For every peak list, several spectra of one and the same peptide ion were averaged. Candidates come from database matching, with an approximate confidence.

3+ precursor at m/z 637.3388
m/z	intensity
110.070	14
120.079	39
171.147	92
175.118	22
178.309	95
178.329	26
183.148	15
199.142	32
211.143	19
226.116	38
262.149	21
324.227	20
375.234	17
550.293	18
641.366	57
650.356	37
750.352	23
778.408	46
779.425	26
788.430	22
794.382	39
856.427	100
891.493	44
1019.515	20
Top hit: PILPEDEPQLQQFISR (99%)
Formula: C86H136N22O27
Protein: Peptidyl-lysine N-acetyltransferase PatZ (patZ, P76594)
Protein positions: 730-745
Interpreted peaks:
mz,ion
120.079,imm(F)
175.118,y1
183.148,a2
211.143,b2
226.116,internal PQ
262.149,y2
324.227,b3
375.234,y3
550.293,y9-17^2
650.356,y5
778.408,y6
794.382,b7
891.493,y7
1019.515,b9

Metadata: Biological source: Escherichia coli. Fragmentation type: HCD.